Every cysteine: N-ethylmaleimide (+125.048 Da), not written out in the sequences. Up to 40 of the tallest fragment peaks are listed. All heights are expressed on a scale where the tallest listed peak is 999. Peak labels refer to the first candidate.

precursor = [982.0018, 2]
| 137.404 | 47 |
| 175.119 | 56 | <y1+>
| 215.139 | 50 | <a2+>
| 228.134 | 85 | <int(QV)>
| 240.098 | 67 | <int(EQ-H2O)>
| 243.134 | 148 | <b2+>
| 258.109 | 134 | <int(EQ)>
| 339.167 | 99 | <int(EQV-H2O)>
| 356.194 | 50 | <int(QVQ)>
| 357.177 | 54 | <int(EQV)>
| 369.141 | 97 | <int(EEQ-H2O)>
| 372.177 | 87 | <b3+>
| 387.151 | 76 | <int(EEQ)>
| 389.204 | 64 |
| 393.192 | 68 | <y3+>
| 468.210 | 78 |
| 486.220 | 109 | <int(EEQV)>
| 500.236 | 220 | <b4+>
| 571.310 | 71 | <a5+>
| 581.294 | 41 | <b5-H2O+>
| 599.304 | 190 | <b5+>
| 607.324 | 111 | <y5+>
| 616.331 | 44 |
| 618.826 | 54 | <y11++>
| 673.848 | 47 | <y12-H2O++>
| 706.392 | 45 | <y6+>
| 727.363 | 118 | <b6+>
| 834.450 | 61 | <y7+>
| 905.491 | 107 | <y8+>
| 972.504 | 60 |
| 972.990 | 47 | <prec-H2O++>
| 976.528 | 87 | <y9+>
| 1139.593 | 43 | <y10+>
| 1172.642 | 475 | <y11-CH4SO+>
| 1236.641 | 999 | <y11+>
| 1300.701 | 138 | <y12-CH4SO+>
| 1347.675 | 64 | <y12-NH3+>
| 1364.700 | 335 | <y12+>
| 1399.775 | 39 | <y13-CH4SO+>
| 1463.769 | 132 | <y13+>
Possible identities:
1) IEEQVQPYAAQVTLAM[+15.9949]R (99%)
Molecular formula: C85H139N23O28S | Monoisotopic mass: 1961.9881 Da | Mass error: +0.5 ppm | Bond coverage: 13 of 16 | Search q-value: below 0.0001 | Residues the ladder does not order: I1-E2, T13-L14, A15-M16

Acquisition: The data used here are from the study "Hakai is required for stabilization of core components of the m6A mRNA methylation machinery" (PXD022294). Sample: Drosophila melanogaster. Experimental condition: strain: S2R+; material: cells; genotype: control knockdown (lacZ dsRNA). Digestion enzyme: trypsin. Instrument and fragmentation method: Q Exactive Plus, HCD.